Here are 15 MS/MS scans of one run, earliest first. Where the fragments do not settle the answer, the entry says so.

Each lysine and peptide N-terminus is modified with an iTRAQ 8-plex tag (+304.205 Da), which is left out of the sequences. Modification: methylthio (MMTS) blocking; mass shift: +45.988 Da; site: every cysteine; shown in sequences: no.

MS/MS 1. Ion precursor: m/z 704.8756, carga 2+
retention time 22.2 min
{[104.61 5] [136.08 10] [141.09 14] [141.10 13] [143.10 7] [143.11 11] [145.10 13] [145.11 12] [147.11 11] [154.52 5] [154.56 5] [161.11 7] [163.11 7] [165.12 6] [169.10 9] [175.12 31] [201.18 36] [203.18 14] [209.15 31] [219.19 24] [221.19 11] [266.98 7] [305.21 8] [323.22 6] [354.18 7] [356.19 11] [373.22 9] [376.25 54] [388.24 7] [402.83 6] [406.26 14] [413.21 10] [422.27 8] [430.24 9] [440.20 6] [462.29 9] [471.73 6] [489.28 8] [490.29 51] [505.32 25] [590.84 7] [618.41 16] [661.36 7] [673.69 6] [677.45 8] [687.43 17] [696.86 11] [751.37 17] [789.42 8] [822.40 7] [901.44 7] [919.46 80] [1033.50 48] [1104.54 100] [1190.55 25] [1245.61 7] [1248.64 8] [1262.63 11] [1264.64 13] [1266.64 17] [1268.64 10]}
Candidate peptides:
1. ANPAFSSGPTR - very likely
Bonds covered: 7 of 10
Neutral mass: 1407.737 Da
Ions assigned: y1 +R = 175.12; y3 +PT = 373.22; y4 +G = 430.24; y7 +FSS = 751.37; y8 +A = 822.40; y9 +P = 919.46; y10 +N = 1033.50; b1 +A = 376.25; b2 +N = 490.29; y3-NH3 = 356.19; y4-NH3 = 413.21; y9-H2O = 901.44; tag ion = 305.21

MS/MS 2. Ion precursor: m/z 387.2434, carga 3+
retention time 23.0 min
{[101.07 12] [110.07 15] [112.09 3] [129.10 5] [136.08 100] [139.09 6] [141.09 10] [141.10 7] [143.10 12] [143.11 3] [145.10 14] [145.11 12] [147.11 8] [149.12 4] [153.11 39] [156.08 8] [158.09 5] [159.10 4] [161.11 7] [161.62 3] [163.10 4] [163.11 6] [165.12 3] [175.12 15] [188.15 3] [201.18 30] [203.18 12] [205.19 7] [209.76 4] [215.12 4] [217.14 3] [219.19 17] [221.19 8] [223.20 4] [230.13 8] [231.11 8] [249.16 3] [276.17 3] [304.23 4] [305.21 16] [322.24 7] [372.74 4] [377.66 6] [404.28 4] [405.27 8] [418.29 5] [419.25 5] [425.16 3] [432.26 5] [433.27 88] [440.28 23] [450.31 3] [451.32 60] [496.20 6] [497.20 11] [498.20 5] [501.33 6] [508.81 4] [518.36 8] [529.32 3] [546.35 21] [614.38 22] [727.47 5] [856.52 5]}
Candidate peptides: not identified
Neutral mass: 1158.708 Da

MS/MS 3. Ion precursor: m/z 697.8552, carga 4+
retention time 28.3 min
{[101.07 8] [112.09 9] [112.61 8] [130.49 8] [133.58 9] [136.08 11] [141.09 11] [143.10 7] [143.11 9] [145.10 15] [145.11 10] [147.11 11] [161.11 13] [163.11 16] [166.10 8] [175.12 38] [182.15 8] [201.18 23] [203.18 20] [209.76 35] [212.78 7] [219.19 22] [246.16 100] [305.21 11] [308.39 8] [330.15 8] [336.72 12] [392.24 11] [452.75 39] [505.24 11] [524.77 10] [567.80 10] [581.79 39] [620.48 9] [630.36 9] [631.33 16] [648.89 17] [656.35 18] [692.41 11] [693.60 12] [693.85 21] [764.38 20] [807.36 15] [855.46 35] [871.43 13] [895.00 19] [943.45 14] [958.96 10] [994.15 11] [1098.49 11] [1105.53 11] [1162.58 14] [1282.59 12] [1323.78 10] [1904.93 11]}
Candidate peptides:
1. RWAADSGNVPERQPLSQSGSDAR - very likely
Bonds covered: 8 of 22
Neutral mass: 2787.392 Da
Ions assigned: y1 +R = 175.12; y2 +A = 246.16; y5 +GSD = 505.24; y8 +SQS = 807.36; y14++ = 764.38; b5++ = 452.75; b7++ +SG = 524.77; b8 +N = 1162.58; b8++ = 581.79; b9++ +V = 631.33; b2-NH3 = 630.36; parent-NH3++++ = 693.60; imm. Q = 101.07; imm. R-NH3 = 112.09; parent-NH3++++ isotope = 693.85

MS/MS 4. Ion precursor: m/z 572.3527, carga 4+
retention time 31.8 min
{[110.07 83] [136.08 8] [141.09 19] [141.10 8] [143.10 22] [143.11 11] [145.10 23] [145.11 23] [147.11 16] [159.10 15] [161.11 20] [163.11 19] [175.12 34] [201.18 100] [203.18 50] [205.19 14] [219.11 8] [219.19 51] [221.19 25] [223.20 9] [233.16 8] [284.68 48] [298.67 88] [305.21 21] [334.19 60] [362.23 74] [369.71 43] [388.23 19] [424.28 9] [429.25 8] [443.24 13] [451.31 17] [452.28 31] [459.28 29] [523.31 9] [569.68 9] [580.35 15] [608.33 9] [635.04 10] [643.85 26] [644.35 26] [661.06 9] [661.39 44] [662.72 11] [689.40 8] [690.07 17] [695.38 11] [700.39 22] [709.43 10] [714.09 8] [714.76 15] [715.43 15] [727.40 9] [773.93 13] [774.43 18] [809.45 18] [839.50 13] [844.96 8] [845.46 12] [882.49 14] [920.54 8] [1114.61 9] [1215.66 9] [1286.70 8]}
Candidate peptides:
1. FAGFKKDEK - very likely
Bonds covered: 6 of 8
Neutral mass: 2285.382 Da
Ions assigned: y1 +K = 451.31; y2 +E = 580.35; y3 +D = 695.38; b1 +F = 452.28; b2 +A = 523.31; b4 +GF = 727.40; b7+++ +KKD = 569.68; a1 = 424.28; tag ion = 305.21

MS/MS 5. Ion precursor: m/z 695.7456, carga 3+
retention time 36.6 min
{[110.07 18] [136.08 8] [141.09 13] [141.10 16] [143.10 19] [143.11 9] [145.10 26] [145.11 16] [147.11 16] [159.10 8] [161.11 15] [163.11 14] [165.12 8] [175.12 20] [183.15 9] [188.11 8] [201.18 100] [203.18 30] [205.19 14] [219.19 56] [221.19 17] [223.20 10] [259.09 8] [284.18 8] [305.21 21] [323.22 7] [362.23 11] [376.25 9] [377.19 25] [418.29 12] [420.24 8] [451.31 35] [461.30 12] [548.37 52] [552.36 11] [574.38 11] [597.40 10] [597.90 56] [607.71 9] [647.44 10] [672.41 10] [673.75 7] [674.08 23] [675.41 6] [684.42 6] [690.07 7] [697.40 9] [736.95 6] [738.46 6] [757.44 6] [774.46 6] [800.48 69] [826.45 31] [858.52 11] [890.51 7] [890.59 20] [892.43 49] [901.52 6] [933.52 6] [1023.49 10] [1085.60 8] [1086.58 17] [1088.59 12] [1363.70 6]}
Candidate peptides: unidentified
Neutral mass: 2084.215 Da

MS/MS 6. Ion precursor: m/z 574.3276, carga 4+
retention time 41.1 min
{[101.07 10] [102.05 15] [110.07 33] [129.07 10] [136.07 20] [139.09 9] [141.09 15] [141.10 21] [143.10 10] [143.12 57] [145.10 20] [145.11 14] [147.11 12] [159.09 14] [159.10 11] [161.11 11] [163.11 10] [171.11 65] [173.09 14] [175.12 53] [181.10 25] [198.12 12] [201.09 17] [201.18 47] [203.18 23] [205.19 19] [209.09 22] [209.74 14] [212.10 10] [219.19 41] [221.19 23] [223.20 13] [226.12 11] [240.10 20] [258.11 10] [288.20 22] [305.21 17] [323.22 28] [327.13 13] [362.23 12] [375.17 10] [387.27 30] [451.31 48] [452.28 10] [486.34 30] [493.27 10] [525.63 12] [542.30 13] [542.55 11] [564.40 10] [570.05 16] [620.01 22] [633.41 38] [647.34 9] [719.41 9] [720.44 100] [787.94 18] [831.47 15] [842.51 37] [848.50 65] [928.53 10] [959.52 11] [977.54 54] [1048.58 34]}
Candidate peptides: none found
Neutral mass: 2293.281 Da

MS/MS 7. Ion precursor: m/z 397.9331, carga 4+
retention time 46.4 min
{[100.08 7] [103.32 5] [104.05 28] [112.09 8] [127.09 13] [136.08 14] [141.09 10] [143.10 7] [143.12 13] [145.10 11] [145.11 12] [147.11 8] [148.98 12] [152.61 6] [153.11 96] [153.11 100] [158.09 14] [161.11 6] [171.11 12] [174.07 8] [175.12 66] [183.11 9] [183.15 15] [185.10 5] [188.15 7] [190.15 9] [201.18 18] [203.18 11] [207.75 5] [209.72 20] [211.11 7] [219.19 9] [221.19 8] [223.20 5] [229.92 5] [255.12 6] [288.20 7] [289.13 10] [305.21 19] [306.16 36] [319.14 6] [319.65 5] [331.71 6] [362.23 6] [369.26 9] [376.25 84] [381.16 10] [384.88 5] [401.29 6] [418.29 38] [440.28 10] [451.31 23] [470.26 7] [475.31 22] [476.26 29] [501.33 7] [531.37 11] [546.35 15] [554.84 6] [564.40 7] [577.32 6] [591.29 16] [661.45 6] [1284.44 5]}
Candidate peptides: unknown
Neutral mass: 1587.703 Da

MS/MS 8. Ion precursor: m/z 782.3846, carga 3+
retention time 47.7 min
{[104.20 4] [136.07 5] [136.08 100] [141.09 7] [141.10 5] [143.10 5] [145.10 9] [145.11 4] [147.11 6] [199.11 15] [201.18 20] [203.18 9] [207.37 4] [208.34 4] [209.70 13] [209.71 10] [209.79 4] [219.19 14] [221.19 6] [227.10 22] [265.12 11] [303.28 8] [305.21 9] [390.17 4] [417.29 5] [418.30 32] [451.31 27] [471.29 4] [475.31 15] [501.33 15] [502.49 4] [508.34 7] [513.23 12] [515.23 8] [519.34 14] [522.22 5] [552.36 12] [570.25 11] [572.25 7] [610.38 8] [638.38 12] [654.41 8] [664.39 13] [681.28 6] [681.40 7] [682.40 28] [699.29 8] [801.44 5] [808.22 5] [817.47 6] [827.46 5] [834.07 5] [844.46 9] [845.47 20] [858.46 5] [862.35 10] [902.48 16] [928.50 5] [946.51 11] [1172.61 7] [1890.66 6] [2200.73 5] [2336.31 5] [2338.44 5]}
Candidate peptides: unidentified
Neutral mass: 2344.132 Da

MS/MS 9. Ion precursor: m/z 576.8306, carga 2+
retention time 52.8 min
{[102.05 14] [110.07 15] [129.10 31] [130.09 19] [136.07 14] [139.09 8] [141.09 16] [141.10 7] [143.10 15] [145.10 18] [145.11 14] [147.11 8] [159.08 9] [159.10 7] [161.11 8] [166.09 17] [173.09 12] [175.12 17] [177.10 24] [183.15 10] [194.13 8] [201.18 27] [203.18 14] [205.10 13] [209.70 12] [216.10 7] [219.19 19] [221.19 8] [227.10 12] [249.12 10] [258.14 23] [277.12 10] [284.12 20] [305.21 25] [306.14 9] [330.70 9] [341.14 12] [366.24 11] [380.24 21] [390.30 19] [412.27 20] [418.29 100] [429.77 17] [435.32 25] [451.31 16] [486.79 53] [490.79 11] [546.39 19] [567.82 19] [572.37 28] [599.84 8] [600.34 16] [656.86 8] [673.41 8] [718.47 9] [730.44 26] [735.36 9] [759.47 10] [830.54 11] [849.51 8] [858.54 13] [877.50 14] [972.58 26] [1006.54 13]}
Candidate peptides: unidentified
Neutral mass: 1151.647 Da

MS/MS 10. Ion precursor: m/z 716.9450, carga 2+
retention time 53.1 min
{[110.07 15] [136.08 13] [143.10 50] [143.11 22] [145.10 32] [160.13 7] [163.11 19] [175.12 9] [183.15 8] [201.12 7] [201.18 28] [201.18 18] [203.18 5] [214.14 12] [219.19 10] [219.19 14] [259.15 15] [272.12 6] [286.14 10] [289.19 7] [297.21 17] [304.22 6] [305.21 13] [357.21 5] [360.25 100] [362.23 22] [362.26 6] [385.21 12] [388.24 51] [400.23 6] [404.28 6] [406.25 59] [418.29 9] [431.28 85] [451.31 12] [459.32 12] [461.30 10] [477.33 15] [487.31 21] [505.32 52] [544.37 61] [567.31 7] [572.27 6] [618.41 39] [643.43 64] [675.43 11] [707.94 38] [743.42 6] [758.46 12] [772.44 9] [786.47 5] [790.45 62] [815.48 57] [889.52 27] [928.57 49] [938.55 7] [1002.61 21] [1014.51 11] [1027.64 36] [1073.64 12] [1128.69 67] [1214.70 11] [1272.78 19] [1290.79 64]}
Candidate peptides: no peptide assigned
Neutral mass: 1431.875 Da

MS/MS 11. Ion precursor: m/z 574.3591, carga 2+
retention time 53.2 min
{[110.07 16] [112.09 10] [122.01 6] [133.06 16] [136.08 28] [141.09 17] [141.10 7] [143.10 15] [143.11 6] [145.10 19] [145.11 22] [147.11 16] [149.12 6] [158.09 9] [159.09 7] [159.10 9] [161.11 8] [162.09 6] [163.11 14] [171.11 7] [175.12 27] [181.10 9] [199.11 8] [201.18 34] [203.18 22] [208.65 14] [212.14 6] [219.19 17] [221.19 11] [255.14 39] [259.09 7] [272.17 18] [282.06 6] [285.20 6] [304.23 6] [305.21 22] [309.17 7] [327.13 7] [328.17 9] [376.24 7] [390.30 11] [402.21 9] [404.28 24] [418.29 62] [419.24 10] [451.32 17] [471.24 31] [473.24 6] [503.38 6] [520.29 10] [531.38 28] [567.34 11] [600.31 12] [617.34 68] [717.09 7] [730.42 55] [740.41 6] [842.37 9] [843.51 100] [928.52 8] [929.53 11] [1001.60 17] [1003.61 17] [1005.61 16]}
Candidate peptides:
1. IIPTFPR - very likely
Bonds covered: 6 of 6
Neutral mass: 1146.704 Da
Ions assigned: y1 +R = 175.12; y2 +P = 272.17; y3 +F = 419.24; y4 +T = 520.29; y5 +P = 617.34; y5++ = 309.17; y6 +I = 730.42; b1 +I = 418.29; b2 +I = 531.38; y1-NH3 = 158.09; y2-NH3 = 255.14; y3-NH3 = 402.21; y5-NH3 = 600.31; a1 = 390.30; a2 = 503.38; imm. R-NH3 = 112.09

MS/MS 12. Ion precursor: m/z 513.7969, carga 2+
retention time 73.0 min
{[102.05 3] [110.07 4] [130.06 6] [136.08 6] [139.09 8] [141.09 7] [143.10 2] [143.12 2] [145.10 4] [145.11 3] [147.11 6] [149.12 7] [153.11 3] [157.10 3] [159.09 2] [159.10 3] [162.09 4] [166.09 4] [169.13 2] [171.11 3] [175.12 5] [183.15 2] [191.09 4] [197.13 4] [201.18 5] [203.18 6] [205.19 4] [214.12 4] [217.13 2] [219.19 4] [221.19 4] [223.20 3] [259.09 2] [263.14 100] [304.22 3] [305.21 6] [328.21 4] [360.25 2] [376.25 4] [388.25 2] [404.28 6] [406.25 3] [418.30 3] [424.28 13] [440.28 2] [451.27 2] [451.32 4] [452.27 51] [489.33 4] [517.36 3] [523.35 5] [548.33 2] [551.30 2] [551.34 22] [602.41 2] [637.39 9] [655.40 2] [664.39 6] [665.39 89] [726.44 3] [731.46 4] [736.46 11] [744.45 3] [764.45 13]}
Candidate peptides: none found
Neutral mass: 1025.579 Da

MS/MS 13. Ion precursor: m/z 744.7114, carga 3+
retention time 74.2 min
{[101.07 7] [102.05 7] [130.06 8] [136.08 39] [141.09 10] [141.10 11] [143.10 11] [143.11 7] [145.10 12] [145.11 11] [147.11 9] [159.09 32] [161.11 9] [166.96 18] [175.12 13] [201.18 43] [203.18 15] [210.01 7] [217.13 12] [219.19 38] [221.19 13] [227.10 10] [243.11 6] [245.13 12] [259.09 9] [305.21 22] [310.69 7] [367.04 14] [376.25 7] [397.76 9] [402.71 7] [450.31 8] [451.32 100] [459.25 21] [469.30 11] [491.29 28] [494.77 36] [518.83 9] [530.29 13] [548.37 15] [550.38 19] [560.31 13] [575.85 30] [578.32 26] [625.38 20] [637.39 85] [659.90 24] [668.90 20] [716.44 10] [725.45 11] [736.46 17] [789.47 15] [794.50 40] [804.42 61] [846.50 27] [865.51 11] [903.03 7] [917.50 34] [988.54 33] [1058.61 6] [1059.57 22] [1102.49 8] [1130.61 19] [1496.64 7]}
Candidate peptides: unknown
Neutral mass: 2231.112 Da

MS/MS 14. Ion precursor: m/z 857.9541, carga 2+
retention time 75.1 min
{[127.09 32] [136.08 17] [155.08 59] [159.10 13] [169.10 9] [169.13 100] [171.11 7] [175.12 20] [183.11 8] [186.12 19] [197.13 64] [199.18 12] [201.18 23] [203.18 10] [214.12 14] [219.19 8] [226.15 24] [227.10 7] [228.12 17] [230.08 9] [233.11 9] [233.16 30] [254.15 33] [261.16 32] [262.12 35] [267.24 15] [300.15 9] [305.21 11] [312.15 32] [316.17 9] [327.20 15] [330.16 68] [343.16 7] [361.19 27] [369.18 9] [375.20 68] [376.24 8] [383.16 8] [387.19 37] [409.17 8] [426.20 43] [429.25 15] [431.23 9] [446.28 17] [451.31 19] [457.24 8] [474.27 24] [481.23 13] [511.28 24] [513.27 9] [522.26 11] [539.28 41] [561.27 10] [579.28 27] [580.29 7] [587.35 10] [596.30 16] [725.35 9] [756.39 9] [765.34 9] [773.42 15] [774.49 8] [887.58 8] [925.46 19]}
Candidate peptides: unknown
Neutral mass: 1713.894 Da

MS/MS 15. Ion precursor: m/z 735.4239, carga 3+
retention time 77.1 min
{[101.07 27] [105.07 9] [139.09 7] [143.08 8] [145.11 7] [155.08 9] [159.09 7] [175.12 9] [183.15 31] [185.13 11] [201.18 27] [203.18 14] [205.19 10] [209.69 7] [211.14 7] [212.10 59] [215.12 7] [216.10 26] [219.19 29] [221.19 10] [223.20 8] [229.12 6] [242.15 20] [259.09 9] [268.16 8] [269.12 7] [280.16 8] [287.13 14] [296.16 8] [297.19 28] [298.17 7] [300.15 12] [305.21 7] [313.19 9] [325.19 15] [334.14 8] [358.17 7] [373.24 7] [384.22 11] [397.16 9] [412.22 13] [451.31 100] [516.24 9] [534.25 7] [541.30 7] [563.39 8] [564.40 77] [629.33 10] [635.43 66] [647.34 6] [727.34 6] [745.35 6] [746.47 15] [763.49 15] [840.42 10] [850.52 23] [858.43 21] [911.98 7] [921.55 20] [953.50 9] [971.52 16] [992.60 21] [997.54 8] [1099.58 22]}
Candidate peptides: no confident match
Neutral mass: 2203.250 Da

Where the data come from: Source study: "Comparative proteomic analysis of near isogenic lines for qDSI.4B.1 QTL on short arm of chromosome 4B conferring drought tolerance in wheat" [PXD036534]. The origin of the sample is Triticum aestivum. Flag leaf protein extracted in SDS buffer, chloroform/methanol precipitated, trypsin digested, reduced/alkylated (TCEP/MMTS), iTRAQ 8-plex labelled and pooled; high-pH C18 fractionation into 12 fractions; nanoLC C18 on Q Exactive HF, data-dependent MS/MS. Sample details: strain: near-isogenic line pair qDSI.4B.1-8; material: flag leaf; time: 7 days after anthesis; fraction: 8. Protein digestion was performed with trypsin. Instrument used: Q Exactive HF.